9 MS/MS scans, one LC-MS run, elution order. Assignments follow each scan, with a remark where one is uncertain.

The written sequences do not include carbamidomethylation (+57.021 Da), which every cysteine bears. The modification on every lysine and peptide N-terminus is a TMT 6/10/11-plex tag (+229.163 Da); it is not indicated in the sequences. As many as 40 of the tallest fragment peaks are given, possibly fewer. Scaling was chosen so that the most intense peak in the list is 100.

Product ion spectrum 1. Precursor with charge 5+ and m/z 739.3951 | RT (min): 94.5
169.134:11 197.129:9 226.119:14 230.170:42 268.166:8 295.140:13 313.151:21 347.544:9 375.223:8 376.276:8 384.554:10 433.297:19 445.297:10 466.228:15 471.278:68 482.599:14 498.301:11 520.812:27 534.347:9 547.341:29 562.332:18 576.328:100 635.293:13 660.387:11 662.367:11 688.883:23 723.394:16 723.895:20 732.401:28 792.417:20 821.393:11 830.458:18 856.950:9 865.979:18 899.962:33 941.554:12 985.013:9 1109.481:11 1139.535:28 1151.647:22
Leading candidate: RQAQQM[+15.9949]VQPQSPVAVSQSKPGCYDNGK via the M+1 peak
Match confidence: 75%
Competing matches: RQAQQMVQP[+15.9949]QSPVAVSQSKPGCYDNGK via the M+1 peak [5%]; RQAQQMVQPQSP[+15.9949]VAVSQSKPGCYDNGK via the M+1 peak [5%]; anything else [15%]
The fragments leave the site open.
Protein's organism: Homo sapiens
Peak annotations for the first candidate: whole tag at 230.170; internal-PVA at 268.166; internal-PQS-H2O at 295.140; internal-PQS at 313.151; y1 at 376.276; y2 at 433.297; y3 at 547.341; internal-SQSK at 660.387; y4 at 662.367; y10++ at 792.417; y12++ at 899.962; y14++ at 985.013; y8 at 1139.535; b8-CH4SO at 1151.647

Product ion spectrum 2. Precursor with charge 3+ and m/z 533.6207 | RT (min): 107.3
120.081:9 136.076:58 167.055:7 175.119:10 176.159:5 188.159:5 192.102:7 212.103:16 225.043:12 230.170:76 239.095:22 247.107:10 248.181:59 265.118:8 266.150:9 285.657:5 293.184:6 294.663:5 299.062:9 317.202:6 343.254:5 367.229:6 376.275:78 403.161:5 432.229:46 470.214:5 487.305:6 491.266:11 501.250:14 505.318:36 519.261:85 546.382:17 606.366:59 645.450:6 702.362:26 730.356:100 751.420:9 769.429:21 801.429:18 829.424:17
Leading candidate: SDSPNVYTEK via the M+1 peak
Match confidence: 99%
Mods: only the fixed ones | Chemical formula: C64[13C]8H114N14[15N]2O24 | Matched intensity: 77% | Protein's organism: Homo sapiens
Peak annotations: immonium Y at 136.076; internal-PN at 212.103; whole tag at 230.170; internal-YT-H2O at 247.107; internal-YT at 265.118; b1 at 317.202; y1 at 376.275; b2 at 432.229; y2-H2O at 487.305; a3 at 491.266; b3-H2O at 501.250; y2 at 505.318; b3 at 519.261; y3 at 606.366; a5 at 702.362; b5 at 730.356; y4-H2O at 751.420; y4 at 769.429; a6 at 801.429; b6 at 829.424

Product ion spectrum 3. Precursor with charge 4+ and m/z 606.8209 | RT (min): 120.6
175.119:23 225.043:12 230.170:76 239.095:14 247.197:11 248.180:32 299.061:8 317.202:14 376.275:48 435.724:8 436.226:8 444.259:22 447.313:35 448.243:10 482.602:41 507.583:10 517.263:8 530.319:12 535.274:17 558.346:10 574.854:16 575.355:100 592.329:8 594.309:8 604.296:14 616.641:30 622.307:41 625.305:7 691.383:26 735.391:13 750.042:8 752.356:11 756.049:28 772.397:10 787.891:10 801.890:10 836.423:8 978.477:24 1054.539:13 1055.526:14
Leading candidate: SMSSLQDDRDRVIDEAK via the M+1 peak
Match confidence: 99%
Mods: only the fixed ones | Chemical formula: C94[13C]8H173N27[15N]2O36S | Matched intensity: 62% | Protein's organism: Homo sapiens
Peak annotations: whole tag at 230.170; b1 at 317.202; y1 at 376.275; y9+++ at 444.259; y2 at 447.313; b2 at 448.243; y10+++ at 482.602; b11+++ at 507.583; b3-H2O at 517.263; y7++ at 530.319; b3 at 535.274; y3-H2O at 558.346; a4 at 594.309; b4-H2O at 604.296; b14+++ at 616.641; b4 at 622.307; b9++ at 625.305; y4 at 691.383; b5 at 735.391; b11-NH3++ at 752.356; y11-NH3++ at 772.397; b12-NH3++ at 801.890; y12-NH3++ at 836.423; b7 at 978.477

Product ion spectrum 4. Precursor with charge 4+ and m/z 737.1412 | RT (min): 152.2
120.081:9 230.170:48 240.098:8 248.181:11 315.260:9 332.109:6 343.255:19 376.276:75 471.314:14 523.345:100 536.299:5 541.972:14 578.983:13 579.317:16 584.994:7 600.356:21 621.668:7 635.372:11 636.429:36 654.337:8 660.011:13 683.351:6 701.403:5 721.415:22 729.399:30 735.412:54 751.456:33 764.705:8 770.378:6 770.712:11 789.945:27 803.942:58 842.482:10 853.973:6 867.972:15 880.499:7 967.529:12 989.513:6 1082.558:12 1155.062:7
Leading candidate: IQEELSALRAEHQQDSEDLFK via the M+1 peak
Match confidence: 99%
Mods: only the fixed ones | Chemical formula: C122[13C]8H208N32[15N]2O43 | Matched intensity: 85% | Protein's organism: Homo sapiens
Peak annotations: immonium F at 120.081; whole tag at 230.170; a1 at 315.260; internal-DSE at 332.109; b1 at 343.255; y1 at 376.276; b2 at 471.314; y2 at 523.345; b12+++ at 536.299; b13+++ at 578.983; b13+++ iso1 at 579.317; b3 at 600.356; b14+++ at 621.668; b9++ at 635.372; y3 at 636.429; b15+++ at 660.011; a4 at 701.403; b4 at 729.399; b11++ at 735.412; y4 at 751.456; b18+++ at 770.378; b18+++ iso1 at 770.712; b12++ at 803.942; b5 at 842.482; b13++ at 867.972; y5 at 880.499; y6 at 967.529; b15++ at 989.513; y7 at 1082.558; b18++ at 1155.062

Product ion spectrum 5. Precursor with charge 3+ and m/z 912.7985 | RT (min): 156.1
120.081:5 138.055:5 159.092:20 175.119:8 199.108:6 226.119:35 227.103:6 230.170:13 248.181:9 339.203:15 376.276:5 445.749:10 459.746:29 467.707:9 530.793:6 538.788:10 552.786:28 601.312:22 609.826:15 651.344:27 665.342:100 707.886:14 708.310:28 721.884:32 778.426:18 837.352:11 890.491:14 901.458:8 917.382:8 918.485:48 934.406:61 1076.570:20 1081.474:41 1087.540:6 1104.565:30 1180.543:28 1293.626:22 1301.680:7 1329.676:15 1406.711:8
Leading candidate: RTTSGGEWPQILVFPEGTCTNR via the M+1 peak
Match confidence: 99%
Mods: only the fixed ones | Chemical formula: C116[13C]4H188N33[15N]O37S | Matched intensity: 88% | Protein's organism: Homo sapiens
Peak annotations: immonium F at 120.081; immonium W at 159.092; y1 at 175.119; internal-PE-CO at 199.108; internal-PQ at 226.119; internal-PE at 227.103; whole tag at 230.170; internal-PQI at 339.203; b7++ at 459.746; y8++ at 467.707; b8++ at 552.786; b9++ at 601.312; b10++ at 665.342; y6 at 708.310; b11++ at 721.884; b12++ at 778.426; y7 at 837.352; a7 at 890.491; b7-NH3 at 901.458; y8-NH3 at 917.382; b7 at 918.485; y8 at 934.406; a8 at 1076.570; y9 at 1081.474; b8-NH3 at 1087.540; b8 at 1104.565; y10 at 1180.543; y11 at 1293.626; a10 at 1301.680; b10 at 1329.676; y12 at 1406.711

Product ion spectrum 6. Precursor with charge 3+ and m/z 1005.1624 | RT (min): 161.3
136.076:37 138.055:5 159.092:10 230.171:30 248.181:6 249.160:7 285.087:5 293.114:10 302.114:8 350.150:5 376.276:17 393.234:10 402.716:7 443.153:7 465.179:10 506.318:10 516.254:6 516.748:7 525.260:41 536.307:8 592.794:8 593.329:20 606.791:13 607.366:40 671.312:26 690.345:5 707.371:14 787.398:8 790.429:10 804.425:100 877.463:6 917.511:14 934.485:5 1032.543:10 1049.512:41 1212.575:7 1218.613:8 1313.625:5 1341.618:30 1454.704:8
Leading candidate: YIM[+15.9949]SNSGDYEILYWDIPNGCK via the M+1 peak
Match confidence: 85%
Competing matches: anything else [15%]
Mods: oxidation on M3 | Chemical formula: C130[13C]8H204N28[15N]2O41S2 | Matched intensity: 72% | Protein's organism: Homo sapiens
Peak annotations: immonium Y at 136.076; immonium W at 159.092; whole tag at 230.171; internal-YE at 293.114; internal-WD at 302.114; internal-YW at 350.150; y1 at 376.276; b1 at 393.234; y5++ at 402.716; internal-YWD at 465.179; b2 at 506.318; y2 at 536.307; y3 at 593.329; y4-NH3 at 690.345; y4 at 707.371; y5-NH3 at 787.398; b5-CH4SO at 790.429; y5 at 804.425; b6-CH4SO at 877.463; y6 at 917.511; b7-CH4SO at 934.485; y7 at 1032.543; b8-CH4SO at 1049.512; b9-CH4SO at 1212.575; y8 at 1218.613; b10-CH4SO at 1341.618; b11-CH4SO at 1454.704

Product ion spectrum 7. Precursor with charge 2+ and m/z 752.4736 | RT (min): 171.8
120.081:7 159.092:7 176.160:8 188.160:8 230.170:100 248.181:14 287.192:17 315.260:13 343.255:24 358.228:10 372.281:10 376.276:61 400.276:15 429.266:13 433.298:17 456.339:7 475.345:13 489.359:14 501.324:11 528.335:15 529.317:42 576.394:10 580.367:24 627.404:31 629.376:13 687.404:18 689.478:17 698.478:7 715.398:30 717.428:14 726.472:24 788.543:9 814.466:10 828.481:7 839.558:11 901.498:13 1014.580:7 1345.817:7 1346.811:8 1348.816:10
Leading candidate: LEGWLVSIK via the M+1 peak
Match confidence: 95%
Mods: only the fixed ones | Chemical formula: C66[13C]8H121N13[15N]2O17 | Matched intensity: 51% | Protein's organism: Homo sapiens
Peak annotations: immonium W at 159.092; whole tag at 230.170; a1 at 315.260; b1 at 343.255; y1 at 376.276; y2 at 489.359; a3 at 501.324; b3 at 529.317; y3 at 576.394; a4 at 687.404; b4 at 715.398; y5 at 788.543; b5 at 828.481; b7 at 1014.580

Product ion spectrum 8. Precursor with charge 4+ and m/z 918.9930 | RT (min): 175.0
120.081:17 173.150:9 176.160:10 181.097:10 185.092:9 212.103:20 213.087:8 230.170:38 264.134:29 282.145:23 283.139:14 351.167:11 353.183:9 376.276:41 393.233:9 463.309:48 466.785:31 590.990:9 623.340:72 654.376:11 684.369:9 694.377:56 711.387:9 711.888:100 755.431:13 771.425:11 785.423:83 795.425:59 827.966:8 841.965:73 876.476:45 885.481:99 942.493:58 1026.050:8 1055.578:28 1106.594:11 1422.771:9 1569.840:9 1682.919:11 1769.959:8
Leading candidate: M[+15.9949]KFDVFEDFISPTTAAQTLLFTACSK via the M+1 peak
Match confidence: 75%
Competing matches: MKFDVFEDFISP[+15.9949]TTAAQTLLFTACSK via the M+1 peak [10%]
The fragments leave the site open.
Protein's organism: Homo sapiens
Peak annotations for the first candidate: immonium F at 120.081; whole tag at 230.170; y1 at 376.276; y2 at 463.309; y3 at 623.340; y4 at 694.377; y5 at 795.425; y6 at 942.493; y7 at 1055.578; b8-CH4SO at 1422.771; b9-CH4SO at 1569.840; b10-CH4SO at 1682.919; b11-CH4SO at 1769.959

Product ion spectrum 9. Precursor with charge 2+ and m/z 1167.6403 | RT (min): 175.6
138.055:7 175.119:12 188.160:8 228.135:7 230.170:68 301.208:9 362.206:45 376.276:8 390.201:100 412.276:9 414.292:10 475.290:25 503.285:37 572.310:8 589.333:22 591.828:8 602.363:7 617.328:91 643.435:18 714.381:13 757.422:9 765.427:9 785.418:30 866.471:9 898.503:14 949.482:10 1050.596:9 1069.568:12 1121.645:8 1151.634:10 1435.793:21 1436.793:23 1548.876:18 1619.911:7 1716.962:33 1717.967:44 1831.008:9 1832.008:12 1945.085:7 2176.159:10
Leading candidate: CLNPALGNLTALTYLNLSR via the M+1 peak
Match confidence: 90%
Mods: only the fixed ones | Chemical formula: C100[13C]4H174N27[15N]O30S | Matched intensity: 85% | Protein's organism: Homo sapiens
Peak annotations: y1 at 175.119; internal-LN at 228.135; whole tag at 230.170; a1 at 362.206; b1 at 390.201; a2 at 475.290; b2 at 503.285; a3 at 589.333; y5 at 602.363; b3 at 617.328; b4 at 714.381; a5 at 757.422; y6 at 765.427; b5 at 785.418; y7 at 866.471; b6 at 898.503; y9 at 1050.596; b8 at 1069.568; y10 at 1151.634; y13 at 1435.793; y13 iso1 at 1436.793; y14 at 1548.876; y15 at 1619.911; y16 at 1716.962; y16 iso1 at 1717.967; y17 at 1831.008; y17 iso1 at 1832.008

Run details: The origin of the sample is Homo sapiens. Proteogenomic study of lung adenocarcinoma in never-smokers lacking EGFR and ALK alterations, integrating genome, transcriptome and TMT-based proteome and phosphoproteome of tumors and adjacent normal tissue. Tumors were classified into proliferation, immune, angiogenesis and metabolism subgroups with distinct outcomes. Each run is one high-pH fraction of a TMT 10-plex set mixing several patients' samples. Recorded for this sample: material: lung tissue; clinical group: never-smoker lung adenocarcinoma without EGFR or ALK alteration; extract: tryptic peptides, high-pH reversed-phase fraction, global proteome; fraction: 1. The proteins had been digested by trypsin. MS instrument: Q Exactive | fragmentation: HCD.